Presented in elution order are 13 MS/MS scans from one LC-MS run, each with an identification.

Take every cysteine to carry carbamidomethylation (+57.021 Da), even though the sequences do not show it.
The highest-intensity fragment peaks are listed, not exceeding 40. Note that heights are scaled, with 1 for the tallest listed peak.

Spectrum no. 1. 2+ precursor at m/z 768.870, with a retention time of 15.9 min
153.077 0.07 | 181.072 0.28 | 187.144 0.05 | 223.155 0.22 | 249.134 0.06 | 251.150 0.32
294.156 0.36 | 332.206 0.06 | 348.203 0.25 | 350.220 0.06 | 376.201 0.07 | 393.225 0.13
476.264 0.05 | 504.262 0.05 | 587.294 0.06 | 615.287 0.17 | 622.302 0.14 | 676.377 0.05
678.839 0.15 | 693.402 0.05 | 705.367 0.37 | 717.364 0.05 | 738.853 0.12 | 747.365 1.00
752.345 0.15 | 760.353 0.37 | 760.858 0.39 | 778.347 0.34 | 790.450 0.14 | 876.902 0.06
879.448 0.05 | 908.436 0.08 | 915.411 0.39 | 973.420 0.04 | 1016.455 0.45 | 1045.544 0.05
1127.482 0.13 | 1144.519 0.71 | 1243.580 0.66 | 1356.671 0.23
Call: (+43.01)-HLVQTHYYNYR [99%]
Precursor neutral mass: 1535.725 Da
Assignments:
m/z 615.287: y4
m/z 778.347: y5 +Y
m/z 915.411: y6 +H
m/z 1016.455: y7 +T
m/z 1144.519: y8 +Q
m/z 1243.580: y9 +V
m/z 622.302: y9++
m/z 1356.671: y10 +L
m/z 678.839: y10++
m/z 181.072: b1 +(+43.01)-H
m/z 294.156: b2 +L
m/z 393.225: b3 +V
m/z 1127.482: y8-NH3
m/z 504.262: b4-NH3
m/z 153.077: a1
m/z 760.353: precursor-NH3++
m/z 760.858: precursor-NH3++ 13C

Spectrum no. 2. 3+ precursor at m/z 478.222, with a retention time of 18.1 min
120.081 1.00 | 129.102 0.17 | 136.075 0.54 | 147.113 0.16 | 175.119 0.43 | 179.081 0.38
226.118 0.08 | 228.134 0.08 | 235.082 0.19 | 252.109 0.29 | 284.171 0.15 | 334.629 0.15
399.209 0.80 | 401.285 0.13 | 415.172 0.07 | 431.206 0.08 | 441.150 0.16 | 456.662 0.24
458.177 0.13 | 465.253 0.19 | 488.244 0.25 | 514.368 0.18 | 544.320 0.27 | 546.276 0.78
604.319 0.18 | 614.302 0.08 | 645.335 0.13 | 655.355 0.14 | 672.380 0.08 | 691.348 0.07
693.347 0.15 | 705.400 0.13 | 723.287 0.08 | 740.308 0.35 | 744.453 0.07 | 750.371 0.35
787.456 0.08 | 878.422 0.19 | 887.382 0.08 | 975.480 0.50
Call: (+43.01)-YNHPQGFFSHR [99%]
Precursor neutral mass: 1431.644 Da
Assignments:
m/z 175.119: y1 +R
m/z 399.209: y3 +SH
m/z 546.276: y4 +F
m/z 693.347: y5 +F
m/z 750.371: y6 +G
m/z 878.422: y7 +Q
m/z 975.480: y8 +P
m/z 488.244: y8++
m/z 458.177: b3 +(+43.01)-YNH
m/z 740.308: b6 +PQG
m/z 887.382: b7 +F
m/z 431.206: y7-NH3++
m/z 441.150: b3-NH3
m/z 723.287: b6-NH3
m/z 179.081: a1
m/z 226.118: internal PQ
m/z 252.109: internal NH
m/z 120.081: imm F
m/z 136.075: imm Y

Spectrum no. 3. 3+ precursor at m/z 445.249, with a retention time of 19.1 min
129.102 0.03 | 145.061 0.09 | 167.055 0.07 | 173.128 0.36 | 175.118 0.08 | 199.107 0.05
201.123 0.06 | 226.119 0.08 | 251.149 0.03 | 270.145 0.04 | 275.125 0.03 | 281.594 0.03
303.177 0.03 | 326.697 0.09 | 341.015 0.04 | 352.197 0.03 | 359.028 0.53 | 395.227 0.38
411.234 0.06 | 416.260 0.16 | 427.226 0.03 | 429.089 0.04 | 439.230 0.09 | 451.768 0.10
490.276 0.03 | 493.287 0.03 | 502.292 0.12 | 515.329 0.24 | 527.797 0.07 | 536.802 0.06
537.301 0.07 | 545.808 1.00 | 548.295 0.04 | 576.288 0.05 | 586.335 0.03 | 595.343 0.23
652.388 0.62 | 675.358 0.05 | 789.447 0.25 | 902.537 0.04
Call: (+43.01)-TVSTLHHVLQR [99%]
Precursor neutral mass: 1332.725 Da
Assignments:
m/z 175.118: y1 +R
m/z 303.177: y2 +Q
m/z 416.260: y3 +L
m/z 515.329: y4 +V
m/z 652.388: y5 +H
m/z 326.697: y5++
m/z 789.447: y6 +H
m/z 395.227: y6++
m/z 902.537: y7 +L
m/z 451.768: y7++
m/z 502.292: y8++ +T
m/z 545.808: y9++ +S
m/z 595.343: y10++ +V
m/z 145.061: b1 +(+43.01)-T
m/z 493.287: y8-H2O++
m/z 536.802: y9-H2O++
m/z 537.301: y9-NH3++
m/z 586.335: y10-H2O++
m/z 226.119: b2-H2O
m/z 251.149: internal LH
m/z 275.125: internal HH
m/z 352.197: internal TLH
m/z 439.230: internal STLH

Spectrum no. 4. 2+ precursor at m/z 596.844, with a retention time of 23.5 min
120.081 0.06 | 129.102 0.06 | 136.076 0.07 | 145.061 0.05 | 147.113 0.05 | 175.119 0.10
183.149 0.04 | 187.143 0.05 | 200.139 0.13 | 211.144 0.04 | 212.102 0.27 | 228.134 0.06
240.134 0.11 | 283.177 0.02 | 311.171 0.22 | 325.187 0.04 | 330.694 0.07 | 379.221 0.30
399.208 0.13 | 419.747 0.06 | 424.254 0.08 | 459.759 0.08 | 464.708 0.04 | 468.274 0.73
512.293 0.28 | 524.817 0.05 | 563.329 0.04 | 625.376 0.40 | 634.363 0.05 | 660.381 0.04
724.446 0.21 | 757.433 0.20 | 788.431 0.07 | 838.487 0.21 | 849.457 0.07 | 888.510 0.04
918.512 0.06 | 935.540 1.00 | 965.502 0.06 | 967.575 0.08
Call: (+43.01)-TIPNVIISHR [99%]
Precursor neutral mass: 1191.673 Da
Assignments:
m/z 175.119: y1 +R
m/z 399.208: y3 +SH
m/z 512.293: y4 +I
m/z 625.376: y5 +I
m/z 724.446: y6 +V
m/z 838.487: y7 +N
m/z 419.747: y7++
m/z 935.540: y8 +P
m/z 468.274: y8++
m/z 524.817: y9++ +I
m/z 145.061: b1 +(+43.01)-T
m/z 918.512: y8-NH3
m/z 459.759: y8-NH3++
m/z 240.134: b2-H2O
m/z 183.149: internal IP-CO
m/z 211.144: internal IP
m/z 212.102: internal PN
m/z 311.171: internal PNV
m/z 325.187: internal IPN
m/z 424.254: internal IPNV

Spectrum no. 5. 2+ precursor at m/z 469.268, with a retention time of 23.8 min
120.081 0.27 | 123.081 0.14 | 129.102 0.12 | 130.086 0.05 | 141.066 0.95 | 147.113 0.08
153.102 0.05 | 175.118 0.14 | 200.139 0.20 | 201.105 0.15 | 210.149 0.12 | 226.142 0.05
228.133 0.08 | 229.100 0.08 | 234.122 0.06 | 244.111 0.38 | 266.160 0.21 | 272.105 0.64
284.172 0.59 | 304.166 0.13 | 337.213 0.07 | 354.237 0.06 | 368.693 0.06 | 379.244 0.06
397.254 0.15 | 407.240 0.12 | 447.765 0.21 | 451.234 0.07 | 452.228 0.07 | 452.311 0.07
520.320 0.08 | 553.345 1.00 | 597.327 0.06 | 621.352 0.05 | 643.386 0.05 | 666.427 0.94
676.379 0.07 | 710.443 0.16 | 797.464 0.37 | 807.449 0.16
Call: (+43.01)-PMLGVIHK [99%]
Precursor neutral mass: 936.521 Da
Assignments:
m/z 147.113: y1 +K
m/z 284.172: y2 +H
m/z 397.254: y3 +I
m/z 553.345: y5 +GV
m/z 666.427: y6 +L
m/z 797.464: y7 +M
m/z 141.066: b1 +(+43.01)-P
m/z 272.105: b2 +M
m/z 129.102: y1-H2O
m/z 130.086: y1-NH3
m/z 266.160: y2-H2O
m/z 379.244: y3-H2O
m/z 244.111: a2
m/z 407.240: internal GVIH

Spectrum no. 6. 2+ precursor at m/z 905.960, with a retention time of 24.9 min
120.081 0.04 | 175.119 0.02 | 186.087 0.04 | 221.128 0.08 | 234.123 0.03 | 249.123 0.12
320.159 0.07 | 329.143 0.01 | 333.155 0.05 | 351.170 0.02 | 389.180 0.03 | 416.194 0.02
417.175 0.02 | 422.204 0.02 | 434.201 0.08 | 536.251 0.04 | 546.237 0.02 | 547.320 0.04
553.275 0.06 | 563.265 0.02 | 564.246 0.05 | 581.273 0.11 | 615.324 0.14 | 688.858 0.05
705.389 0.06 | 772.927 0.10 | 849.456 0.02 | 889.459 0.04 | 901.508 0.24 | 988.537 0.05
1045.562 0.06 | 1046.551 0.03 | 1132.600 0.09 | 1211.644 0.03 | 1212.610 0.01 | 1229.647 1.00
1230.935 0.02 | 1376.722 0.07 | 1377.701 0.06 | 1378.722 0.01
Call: TFANFPSGSPVSASTLAR picked at isotope +1 [90%]
Precursor neutral mass: 1809.905 Da (M+1 peak)
Assignments:
m/z 175.119: y1 +R
m/z 547.320: y5
m/z 705.389: y7 +SA
m/z 901.508: y9 +PV
m/z 988.537: y10 +S
m/z 1045.562: y11 +G
m/z 1132.600: y12 +S
m/z 1229.647: y13 +P
m/z 615.324: y13++
m/z 1376.722: y14 +F
m/z 688.858: y14++
m/z 249.123: b2 +TF
m/z 320.159: b3 +A
m/z 434.201: b4 +N
m/z 581.273: b5 +F
m/z 1211.644: y13-H2O
m/z 1212.610: y13-NH3
m/z 416.194: b4-H2O
m/z 417.175: b4-NH3
m/z 563.265: b5-H2O
m/z 564.246: b5-NH3
m/z 221.128: a2
m/z 553.275: a5
m/z 186.087: internal AN
m/z 329.143: internal PSGS
m/z 333.155: internal FAN
m/z 389.180: internal FPSG
m/z 120.081: imm F

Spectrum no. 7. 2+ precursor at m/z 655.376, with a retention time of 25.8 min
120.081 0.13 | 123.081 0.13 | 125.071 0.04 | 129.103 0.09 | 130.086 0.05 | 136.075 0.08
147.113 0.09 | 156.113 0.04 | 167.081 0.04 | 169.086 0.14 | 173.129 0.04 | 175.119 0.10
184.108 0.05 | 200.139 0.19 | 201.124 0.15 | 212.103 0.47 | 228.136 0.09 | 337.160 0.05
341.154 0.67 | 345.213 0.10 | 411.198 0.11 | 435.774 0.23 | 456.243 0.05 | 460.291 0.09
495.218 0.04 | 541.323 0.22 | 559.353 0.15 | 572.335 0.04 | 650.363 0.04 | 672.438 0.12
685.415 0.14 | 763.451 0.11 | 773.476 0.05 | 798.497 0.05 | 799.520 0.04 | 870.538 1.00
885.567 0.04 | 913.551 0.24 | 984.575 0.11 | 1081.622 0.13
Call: N(+0.98)LPNPTLVTIAR [95%]
Precursor neutral mass: 1308.737 Da
Assignments:
m/z 175.119: y1 +R
m/z 460.291: y4 +TIA
m/z 559.353: y5 +V
m/z 672.438: y6 +L
m/z 773.476: y7 +T
m/z 870.538: y8 +P
m/z 435.774: y8++
m/z 984.575: y9 +N
m/z 1081.622: y10 +P
m/z 541.323: y10++
m/z 201.124: a2
m/z 184.108: internal PN-CO
m/z 212.103: internal PN

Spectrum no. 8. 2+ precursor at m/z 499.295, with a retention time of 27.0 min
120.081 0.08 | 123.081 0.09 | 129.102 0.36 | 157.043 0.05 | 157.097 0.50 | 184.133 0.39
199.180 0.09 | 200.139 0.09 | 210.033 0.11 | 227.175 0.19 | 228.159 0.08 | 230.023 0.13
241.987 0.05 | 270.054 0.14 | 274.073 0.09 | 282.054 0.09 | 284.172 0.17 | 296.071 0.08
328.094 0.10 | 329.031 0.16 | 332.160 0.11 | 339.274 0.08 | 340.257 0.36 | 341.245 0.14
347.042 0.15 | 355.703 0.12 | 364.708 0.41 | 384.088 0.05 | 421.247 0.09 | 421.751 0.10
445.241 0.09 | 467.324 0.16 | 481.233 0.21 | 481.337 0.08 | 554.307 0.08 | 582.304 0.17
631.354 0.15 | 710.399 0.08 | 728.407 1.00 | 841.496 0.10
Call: (+43.01)-LLPYALHK [98%]
Precursor neutral mass: 996.575 Da
Assignments:
m/z 284.172: y2 +HK
m/z 631.354: y5 +YAL
m/z 728.407: y6 +P
m/z 364.708: y6++
m/z 841.496: y7 +L
m/z 421.247: y7++
m/z 157.097: b1 +(+43.01)-L
m/z 129.102: a1
m/z 332.160: internal PYA
m/z 445.241: internal LPYA
m/z 582.304: internal PYALH
m/z 421.751: y7++ 13C

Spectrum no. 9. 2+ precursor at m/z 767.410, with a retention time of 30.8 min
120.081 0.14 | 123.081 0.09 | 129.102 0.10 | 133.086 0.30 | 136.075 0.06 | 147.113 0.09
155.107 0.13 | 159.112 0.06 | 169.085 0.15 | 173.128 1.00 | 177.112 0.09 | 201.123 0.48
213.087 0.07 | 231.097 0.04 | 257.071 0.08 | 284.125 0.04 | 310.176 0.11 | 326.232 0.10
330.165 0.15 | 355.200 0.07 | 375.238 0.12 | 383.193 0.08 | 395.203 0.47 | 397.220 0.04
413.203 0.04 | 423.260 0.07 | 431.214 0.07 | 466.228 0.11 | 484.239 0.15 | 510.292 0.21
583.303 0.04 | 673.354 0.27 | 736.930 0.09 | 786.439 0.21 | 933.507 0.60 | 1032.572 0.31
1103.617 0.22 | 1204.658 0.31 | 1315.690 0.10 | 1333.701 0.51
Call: TVQ(+0.98)TAVFLYSLYK [99%]
Precursor neutral mass: 1532.805 Da
Assignments:
m/z 147.113: y1 +K
m/z 310.176: y2 +Y
m/z 423.260: y3 +L
m/z 510.292: y4 +S
m/z 673.354: y5 +Y
m/z 786.439: y6 +L
m/z 933.507: y7 +F
m/z 1032.572: y8 +V
m/z 1103.617: y9 +A
m/z 1204.658: y10 +T
m/z 1333.701: y11 +Q(+0.98)
m/z 201.123: b2 +TV
m/z 330.165: b3 +Q(+0.98)
m/z 431.214: b4 +T
m/z 129.102: y1-H2O
m/z 1315.690: y11-H2O
m/z 413.203: b4-H2O
m/z 484.239: b5-H2O
m/z 583.303: b6-H2O
m/z 173.128: a2
m/z 213.087: internal Q(+0.98)T-H2O
m/z 231.097: internal Q(+0.98)T
m/z 120.081: imm F
m/z 136.075: imm Y

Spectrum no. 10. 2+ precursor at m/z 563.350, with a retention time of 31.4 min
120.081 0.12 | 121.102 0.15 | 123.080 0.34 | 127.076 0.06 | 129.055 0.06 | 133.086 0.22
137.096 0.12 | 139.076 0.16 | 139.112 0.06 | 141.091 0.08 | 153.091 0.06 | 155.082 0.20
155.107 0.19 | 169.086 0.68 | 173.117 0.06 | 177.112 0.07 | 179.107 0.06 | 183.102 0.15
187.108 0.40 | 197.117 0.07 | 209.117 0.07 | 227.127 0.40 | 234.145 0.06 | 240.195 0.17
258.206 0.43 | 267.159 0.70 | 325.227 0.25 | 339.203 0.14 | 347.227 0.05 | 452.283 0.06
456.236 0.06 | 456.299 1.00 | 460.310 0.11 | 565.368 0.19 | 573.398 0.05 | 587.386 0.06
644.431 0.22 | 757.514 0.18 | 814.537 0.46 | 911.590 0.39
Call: N(+0.98)VPGLAILLSK [90%]; NVPGLAILLSK picked at isotope +1 [5%]
Precursor neutral mass: 1124.685 Da
Assignments (first sequence):
m/z 234.145: y2 +SK
m/z 347.227: y3 +L
m/z 460.310: y4 +L
m/z 573.398: y5 +I
m/z 644.431: y6 +A
m/z 757.514: y7 +L
m/z 814.537: y8 +G
m/z 911.590: y9 +P
m/z 456.299: y9++
m/z 187.108: a2
m/z 339.203: internal PGLA
m/z 452.283: internal PGLAI
m/z 565.368: internal PGLAIL

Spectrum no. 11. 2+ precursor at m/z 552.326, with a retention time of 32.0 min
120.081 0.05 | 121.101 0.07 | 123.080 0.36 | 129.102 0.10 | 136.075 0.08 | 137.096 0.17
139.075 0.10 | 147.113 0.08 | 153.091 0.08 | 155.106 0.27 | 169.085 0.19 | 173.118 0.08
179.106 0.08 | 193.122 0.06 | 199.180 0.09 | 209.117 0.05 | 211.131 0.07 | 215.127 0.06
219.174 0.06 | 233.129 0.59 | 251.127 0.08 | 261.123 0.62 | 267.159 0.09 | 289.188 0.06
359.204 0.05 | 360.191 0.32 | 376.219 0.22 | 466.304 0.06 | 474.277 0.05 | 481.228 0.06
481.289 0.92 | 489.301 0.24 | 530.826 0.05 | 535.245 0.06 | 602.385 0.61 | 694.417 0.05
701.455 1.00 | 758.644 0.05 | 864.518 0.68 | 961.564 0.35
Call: (+43.01)-VPYVIISAAK [99%]
Precursor neutral mass: 1102.637 Da
Assignments:
m/z 147.113: y1 +K
m/z 289.188: y3 +AA
m/z 376.219: y4 +S
m/z 489.301: y5 +I
m/z 602.385: y6 +I
m/z 701.455: y7 +V
m/z 864.518: y8 +Y
m/z 961.564: y9 +P
m/z 481.289: y9++
m/z 129.102: y1-H2O
m/z 233.129: internal PY-CO
m/z 261.123: internal PY
m/z 360.191: internal PYV
m/z 136.075: imm Y

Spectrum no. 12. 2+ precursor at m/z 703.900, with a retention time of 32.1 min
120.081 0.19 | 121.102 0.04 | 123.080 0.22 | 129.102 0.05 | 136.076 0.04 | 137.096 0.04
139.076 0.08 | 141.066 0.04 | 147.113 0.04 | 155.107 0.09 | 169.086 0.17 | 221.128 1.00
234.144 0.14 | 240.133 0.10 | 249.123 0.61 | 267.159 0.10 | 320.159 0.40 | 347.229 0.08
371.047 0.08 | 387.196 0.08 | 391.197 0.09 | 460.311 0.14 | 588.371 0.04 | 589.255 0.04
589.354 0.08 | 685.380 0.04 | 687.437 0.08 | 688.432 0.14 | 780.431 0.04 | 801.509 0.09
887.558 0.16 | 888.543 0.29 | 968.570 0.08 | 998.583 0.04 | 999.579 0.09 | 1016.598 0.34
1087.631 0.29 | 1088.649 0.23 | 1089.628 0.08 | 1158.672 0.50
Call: TFAAQSLVQ(+0.98)LLSK [95%]
Precursor neutral mass: 1405.785 Da
Assignments:
m/z 147.113: y1 +K
m/z 234.144: y2 +S
m/z 347.229: y3 +L
m/z 460.311: y4 +L
m/z 589.354: y5 +Q(+0.98)
m/z 688.432: y6 +V
m/z 801.509: y7 +L
m/z 888.543: y8 +S
m/z 1016.598: y9 +Q
m/z 1087.631: y10 +A
m/z 1158.672: y11 +A
m/z 249.123: b2 +TF
m/z 320.159: b3 +A
m/z 391.197: b4 +A
m/z 129.102: y1-H2O
m/z 998.583: y9-H2O
m/z 999.579: y9-NH3
m/z 589.255: b6-NH3
m/z 221.128: a2
m/z 120.081: imm F

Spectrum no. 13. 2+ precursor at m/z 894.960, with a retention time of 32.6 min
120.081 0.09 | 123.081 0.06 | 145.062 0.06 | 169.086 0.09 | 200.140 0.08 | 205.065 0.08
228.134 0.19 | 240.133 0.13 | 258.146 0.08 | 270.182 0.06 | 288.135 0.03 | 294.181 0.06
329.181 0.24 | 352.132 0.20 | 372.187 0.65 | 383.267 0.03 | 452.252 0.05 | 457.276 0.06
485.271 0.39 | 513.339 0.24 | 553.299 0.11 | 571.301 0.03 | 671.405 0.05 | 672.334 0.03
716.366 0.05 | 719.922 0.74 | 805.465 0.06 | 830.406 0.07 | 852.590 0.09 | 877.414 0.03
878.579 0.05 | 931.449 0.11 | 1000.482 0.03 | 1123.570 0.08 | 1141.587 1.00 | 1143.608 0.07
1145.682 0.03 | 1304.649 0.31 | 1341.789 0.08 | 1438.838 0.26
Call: (+43.01)-TINLYPLTNYTFGTK [99%]
Precursor neutral mass: 1787.905 Da
Assignments:
m/z 452.252: y4
m/z 553.299: y5 +T
m/z 716.366: y6 +Y
m/z 830.406: y7 +N
m/z 931.449: y8 +T
m/z 1141.587: y10 +PL
m/z 571.301: y10++
m/z 1304.649: y11 +Y
m/z 145.062: b1 +(+43.01)-T
m/z 258.146: b2 +I
m/z 372.187: b3 +N
m/z 485.271: b4 +L
m/z 1123.570: y10-H2O
m/z 240.133: b2-H2O
m/z 457.276: a4
m/z 200.140: internal IN-CO
m/z 228.134: internal IN
m/z 329.181: internal LTN
m/z 120.081: imm F

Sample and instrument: The sample analysed here came from Homo sapiens. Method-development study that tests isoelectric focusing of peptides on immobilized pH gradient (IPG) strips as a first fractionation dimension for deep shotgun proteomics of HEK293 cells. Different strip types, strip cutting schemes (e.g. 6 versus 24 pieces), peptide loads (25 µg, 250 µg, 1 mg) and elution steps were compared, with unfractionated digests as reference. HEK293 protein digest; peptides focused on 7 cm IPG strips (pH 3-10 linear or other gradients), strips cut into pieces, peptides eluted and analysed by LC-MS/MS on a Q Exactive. Recorded for this sample: run type: fraction series; strain: HEK293; material: cells; fraction: 18. Proteins were digested with trypsin. Fragmentation by HCD.